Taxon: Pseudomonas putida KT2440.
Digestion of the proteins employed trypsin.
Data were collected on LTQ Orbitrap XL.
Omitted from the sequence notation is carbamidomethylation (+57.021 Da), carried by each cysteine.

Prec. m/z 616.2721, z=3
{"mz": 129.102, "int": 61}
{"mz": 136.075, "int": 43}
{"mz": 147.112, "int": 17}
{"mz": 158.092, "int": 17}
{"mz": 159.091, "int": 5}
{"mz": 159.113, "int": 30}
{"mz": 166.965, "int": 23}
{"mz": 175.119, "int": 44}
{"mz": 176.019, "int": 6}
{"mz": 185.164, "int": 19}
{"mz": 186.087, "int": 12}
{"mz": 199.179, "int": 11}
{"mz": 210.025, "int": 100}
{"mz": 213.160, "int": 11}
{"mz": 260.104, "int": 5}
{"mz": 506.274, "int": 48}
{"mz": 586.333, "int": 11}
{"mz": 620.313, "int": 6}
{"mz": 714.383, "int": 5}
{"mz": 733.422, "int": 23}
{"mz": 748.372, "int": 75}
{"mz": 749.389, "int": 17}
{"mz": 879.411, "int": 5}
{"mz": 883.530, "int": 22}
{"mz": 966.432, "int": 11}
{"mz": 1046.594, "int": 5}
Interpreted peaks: 175.119: y1+ | 506.274: y4+ | 620.313: y5+ | 748.372: y7+ | 879.411: y8+ | 158.092: y1-NH3+ | 159.113: a2+ | 186.087: internal-AN | 260.104: internal-VC | 136.075: immonium Y
ID: SVCVFCGASMGANPAYR, probability 0.90
Mods: only the fixed ones; Chemical formula: C77H119N23O24S3; Theoretical neutral mass: 1845.7960 Da; Explained intensity: 45%; Bonds covered: 5 of 16; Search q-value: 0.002; Protein: Cytokinin riboside 5'-monophosphate phosphoribohydrolase (PP_4871, Q88DF4); Protein positions: 5-21; Precursor neutral mass: 1845.794 Da; Order not fixed by the main ion series: S1-S9, G11-A12, P14-Y16